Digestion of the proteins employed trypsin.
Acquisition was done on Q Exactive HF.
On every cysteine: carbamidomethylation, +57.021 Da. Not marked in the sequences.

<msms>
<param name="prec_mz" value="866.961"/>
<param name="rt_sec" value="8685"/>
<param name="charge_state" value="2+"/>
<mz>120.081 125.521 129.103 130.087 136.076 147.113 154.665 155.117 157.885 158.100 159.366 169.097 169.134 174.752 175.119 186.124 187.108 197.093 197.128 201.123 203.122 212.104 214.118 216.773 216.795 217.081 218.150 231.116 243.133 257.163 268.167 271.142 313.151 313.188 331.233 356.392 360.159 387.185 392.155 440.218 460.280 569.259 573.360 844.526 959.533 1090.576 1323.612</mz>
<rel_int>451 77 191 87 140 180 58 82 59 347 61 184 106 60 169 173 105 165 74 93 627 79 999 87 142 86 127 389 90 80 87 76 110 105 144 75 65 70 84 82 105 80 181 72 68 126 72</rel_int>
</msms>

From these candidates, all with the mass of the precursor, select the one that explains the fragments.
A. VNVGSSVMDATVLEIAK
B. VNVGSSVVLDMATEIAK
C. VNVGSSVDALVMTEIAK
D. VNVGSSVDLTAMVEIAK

Answer: A, VNVGSSVMDATVLEIAK. Matching b and y ions: 10 for A, 7 for B, 7 for C and 7 for D.

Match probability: 0.99
Annotated peaks:
y1-H2O: 129.103
y1-NH3: 130.087
y1: 147.113
a2: 186.124
b2-NH3: 197.093
y2-NH3: 201.123
b2: 214.118
y2: 218.150
internal NVG: 271.142
b3: 313.188
y3: 331.233
internal DATV: 387.185
b5-NH3: 440.218
y4: 460.280
y5: 573.360
y8: 844.526
y9: 959.533
y10: 1090.576